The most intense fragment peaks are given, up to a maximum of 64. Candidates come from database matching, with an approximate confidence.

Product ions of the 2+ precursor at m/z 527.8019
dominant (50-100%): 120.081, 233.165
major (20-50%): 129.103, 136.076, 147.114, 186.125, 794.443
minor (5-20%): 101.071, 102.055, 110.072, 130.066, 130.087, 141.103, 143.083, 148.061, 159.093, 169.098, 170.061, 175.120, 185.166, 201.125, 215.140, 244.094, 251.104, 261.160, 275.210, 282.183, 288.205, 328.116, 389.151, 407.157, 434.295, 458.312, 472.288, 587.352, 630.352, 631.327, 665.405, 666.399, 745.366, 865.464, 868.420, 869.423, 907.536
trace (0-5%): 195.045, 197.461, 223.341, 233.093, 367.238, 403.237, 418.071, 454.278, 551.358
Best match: FIENYLKK - firm, 99%
Mods: none; Molecular formula: C51H79N11O13; Theoretical neutral mass: 1053.5859 Da; Error: +3.2 ppm; Share of listed intensity explained: 54%; Bonds covered: 6 of 7; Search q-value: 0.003; Protein match: ATP synthase subunit K, mitochondrial (ATP19, P81451); Protein's organism: Saccharomyces cerevisiae; Stretches of unproven order: Y5-L6
Labelled peaks:
147.114,y1
275.210,y2
551.358,y4
665.405,y5
794.443,y6
907.536,y7
261.160,b2
129.103,y1-H2O
130.087,y1-NH3
233.165,a2
244.094,internal EN
407.157,internal ENY
102.055,immonium E
120.081,immonium F
136.076,immonium Y

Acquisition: The origin of the sample is Saccharomyces cerevisiae. Enzymatic digestion was performed using trypsin. The experiment used HCD for fragmentation.